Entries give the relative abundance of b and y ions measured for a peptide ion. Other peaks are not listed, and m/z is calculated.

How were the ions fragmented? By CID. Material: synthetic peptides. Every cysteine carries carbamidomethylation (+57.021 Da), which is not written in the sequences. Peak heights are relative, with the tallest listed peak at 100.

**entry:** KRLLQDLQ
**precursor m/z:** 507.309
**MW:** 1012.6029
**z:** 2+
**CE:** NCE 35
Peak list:
147.0764 = 11 (y1)
260.1605 = 51 (y2)
285.2033 = 4 (b2)
320.2187 = 3 (b5(2+))
375.1874 = 3 (y3)
377.7321 = 18 (b6(2+))
398.2874 = 3 (b3)
434.2742 = 35 (b7(2+))
443.2613 = 5 (y7(2+))
511.3715 = 4 (b4)
616.3301 = 1 (y5)
639.4301 = 22 (b5)
729.4141 = 3 (y6)
754.4570 = 100 (b6)
867.5411 = 60 (b7)
885.5153 = 5 (y7)
END

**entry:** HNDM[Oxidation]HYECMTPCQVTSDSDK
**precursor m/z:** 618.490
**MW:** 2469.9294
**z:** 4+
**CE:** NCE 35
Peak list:
262.1397 = 2 (y2)
326.6429 = 3 (y6(2+))
349.1718 = 5 (y3)
367.1360 = 5 (b3)
368.4605 = 2 (b8(3+))
376.1771 = 6 (y7(2+))
407.6505 = 1 (b6(2+))
412.1407 = 2 (b9(3+))
440.2064 = 7 (y8(2+))
445.8232 = 15 (b10(3+))
464.1987 = 8 (y4)
472.1718 = 10 (b7(2+))
478.1741 = 11 (b11(3+))
514.1714 = 2 (b4)
520.2217 = 2 (y9(2+))
531.5177 = 26 (b12(3+))
551.2308 = 26 (y5)
552.1871 = 11 (b8(2+))
568.7480 = 63 (y10(2+))
574.2039 = 40 (b13(3+))
607.2267 = 100 (b14(3+))
640.9092 = 26 (b15(3+))
651.2303 = 4 (b5)
652.2784 = 98 (y6)
653.2623 = 35 (y16(3+))
668.2312 = 56 (b10(2+))
669.9199 = 3 (b16(3+))
702.2742 = 2 (y17(3+))
708.2622 = 2 (b17(3+))
716.7576 = 2 (b11(2+))
737.2729 = 2 (b18(3+))
751.3469 = 35 (y7)
764.8074 = 1 (y13(2+))
775.6152 = 2 (b19(3+))
778.6307 = 2 (y19(3+))
796.7729 = 15 (b12(2+))
814.2937 = 2 (b6)
829.3287 = 1 (y14(2+))
860.8022 = 43 (b13(2+))
879.4054 = 16 (y8)
910.8604 = 10 (y15(2+))
1039.4360 = 2 (y9)
1136.4888 = 4 (y10)
END

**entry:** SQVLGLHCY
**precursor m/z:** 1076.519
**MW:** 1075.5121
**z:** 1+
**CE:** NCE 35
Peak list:
315.1663 = 1 (b3)
342.1118 = 12 (y2)
428.2504 = 1 (b4)
479.1707 = 94 (y3)
485.2718 = 3 (b5)
592.2548 = 11 (y4)
598.3559 = 13 (b6)
649.2762 = 52 (y5)
735.4148 = 93 (b7)
762.3604 = 58 (y6)
861.4287 = 37 (y7)
895.4454 = 100 (b8)
END

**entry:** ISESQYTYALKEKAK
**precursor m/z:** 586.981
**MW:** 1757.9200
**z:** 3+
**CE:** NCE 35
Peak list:
173.6261 = 2 (y3(2+))
201.1234 = 7 (b2)
417.1980 = 1 (b4)
475.2875 = 1 (y4)
475.7871 = 2 (y8(2+))
526.3110 = 4 (y9(2+))
545.2566 = 2 (b5)
607.8426 = 8 (y10(2+))
671.8719 = 7 (y11(2+))
707.3484 = 6 (b12(2+))
715.3879 = 38 (y12(2+))
716.4665 = 48 (y6)
771.3959 = 20 (b13(2+))
779.9092 = 100 (y13(2+))
806.9145 = 8 (b14(2+))
823.4252 = 98 (y14(2+))
END

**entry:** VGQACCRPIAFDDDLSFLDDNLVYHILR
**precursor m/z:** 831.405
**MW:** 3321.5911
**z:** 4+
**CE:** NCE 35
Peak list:
285.1557 = 4 (b3)
356.1928 = 2 (b4)
400.7425 = 1 (y6(2+))
401.2871 = 2 (y3)
457.5858 = 1 (y11(3+))
514.3060 = 3 (y8(2+))
516.2235 = 1 (b5)
521.7497 = 5 (b9(2+))
538.3460 = 5 (y4)
557.2682 = 6 (b10(2+))
571.8195 = 3 (y9(2+))
573.3139 = 2 (y14(3+))
629.3329 = 4 (y10(2+))
630.8024 = 5 (b11(2+))
676.2542 = 1 (b6)
685.8750 = 8 (y11(2+))
688.3159 = 5 (b12(2+))
701.4093 = 16 (y5)
737.3636 = 3 (y18(3+))
745.8294 = 3 (b13(2+))
759.4092 = 14 (y12(2+))
761.0427 = 1 (y19(3+))
798.7374 = 4 (y20(3+))
800.4777 = 10 (y6)
802.9252 = 18 (y13(2+))
803.3428 = 23 (b14(2+))
859.4672 = 11 (y14(2+))
883.1220 = 11 (y22(3+))
903.4009 = 2 (b16(2+))
913.5618 = 3 (y7)
916.9807 = 7 (y15(2+))
936.4656 = 23 (y23(3+))
974.4942 = 11 (y16(2+))
976.9351 = 2 (b17(2+))
989.8091 = 55 (y24(3+))
1012.4724 = 3 (b26(3+))
1013.4882 = 100 (y25(3+))
1027.6047 = 4 (y8)
1032.0077 = 18 (y17(2+))
1033.4772 = 1 (b18(2+))
1042.4921 = 4 (b9)
1050.1671 = 4 (b27(3+))
1056.1743 = 13 (y26(3+))
1075.1815 = 46 (y27(3+))
1090.9906 = 2 (b19(2+))
1105.5419 = 21 (y18(2+))
1113.5292 = 2 (b10)
1141.0604 = 17 (y19(2+))
1148.5040 = 3 (b20(2+))
1197.6024 = 3 (y20(2+))
1205.5255 = 5 (b21(2+))
1246.1288 = 5 (y21(2+))
1257.6586 = 3 (y10)
END

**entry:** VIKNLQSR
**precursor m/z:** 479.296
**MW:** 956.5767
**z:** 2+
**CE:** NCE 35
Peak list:
175.1190 = 1 (y1)
213.1598 = 5 (b2)
262.1510 = 2 (y2)
341.2547 = 3 (b3)
373.2194 = 100 (y6(2+))
390.2096 = 7 (y3)
429.7614 = 19 (y7(2+))
455.2976 = 7 (b4)
503.2936 = 13 (y4)
568.3817 = 2 (b5)
617.3365 = 55 (y5)
696.4403 = 2 (b6)
745.4315 = 44 (y6)
783.4723 = 1 (b7)
END

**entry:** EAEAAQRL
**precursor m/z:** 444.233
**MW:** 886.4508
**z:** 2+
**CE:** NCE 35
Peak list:
132.1019 = 4 (y1)
201.0870 = 20 (b2)
279.6715 = 2 (y5(2+))
288.2030 = 65 (y2)
330.1296 = 7 (b3)
344.1928 = 12 (y6(2+))
378.6854 = 14 (b7(2+))
379.7114 = 2 (y7(2+))
401.1667 = 5 (b4)
416.2616 = 100 (y3)
472.2038 = 6 (b5)
487.2987 = 88 (y4)
558.3358 = 45 (y5)
600.2624 = 2 (b6)
687.3784 = 15 (y6)
756.3635 = 2 (b7)
END

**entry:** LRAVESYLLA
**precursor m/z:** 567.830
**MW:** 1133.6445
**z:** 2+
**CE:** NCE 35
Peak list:
203.1390 = 5 (y2)
316.2231 = 1 (y3)
440.2980 = 3 (b4)
466.7636 = 20 (b8(2+))
523.3057 = 100 (b9(2+))
656.3726 = 1 (b6)
819.4359 = 4 (b7)
932.5200 = 26 (b8)
END

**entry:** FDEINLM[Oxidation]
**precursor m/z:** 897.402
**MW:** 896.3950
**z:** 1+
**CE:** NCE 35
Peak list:
279.1373 = 6 (y2)
392.1452 = 9 (b3)
393.1802 = 31 (y3)
505.2293 = 12 (b4)
506.2643 = 18 (y4)
619.2722 = 32 (b5)
635.3069 = 7 (y5)
732.3563 = 100 (b6)
750.3339 = 2 (y6)
END

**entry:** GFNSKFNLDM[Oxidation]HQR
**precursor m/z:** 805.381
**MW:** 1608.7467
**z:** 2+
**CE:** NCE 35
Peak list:
303.1775 = 9 (y2)
406.1721 = 17 (b4)
440.2365 = 17 (y3)
512.2484 = 4 (b9(2+))
534.2671 = 9 (b5)
587.2719 = 91 (y4)
602.7982 = 9 (y9(2+))
646.3142 = 35 (y10(2+))
654.2955 = 4 (b11(2+))
681.3355 = 26 (b6)
702.2988 = 35 (y5)
703.3357 = 30 (y11(2+))
776.8699 = 4 (y12(2+))
795.3784 = 35 (b7)
815.3829 = 13 (y6)
908.4625 = 17 (b8)
929.4258 = 52 (y7)
1023.4894 = 70 (b9)
1076.4941 = 100 (y8)
1170.5248 = 4 (b10)
1204.5891 = 9 (y9)
1291.6212 = 9 (y10)
1307.5837 = 13 (b11)
1435.6423 = 13 (b12)
END

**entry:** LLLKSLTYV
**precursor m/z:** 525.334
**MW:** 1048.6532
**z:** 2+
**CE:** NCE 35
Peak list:
227.1754 = 35 (b2)
234.6808 = 2 (b4(2+))
281.1496 = 28 (y2)
340.2595 = 8 (b3)
355.7078 = 2 (y6(2+))
382.1973 = 12 (y3)
412.2498 = 7 (y7(2+))
466.7944 = 100 (b8(2+))
468.3544 = 11 (b4)
495.2813 = 3 (y4)
555.3865 = 1 (b5)
582.3134 = 8 (y5)
668.4705 = 17 (b6)
710.4083 = 13 (y6)
769.5182 = 38 (b7)
823.4924 = 86 (y7)
932.5815 = 62 (b8)
936.5764 = 2 (y8)
END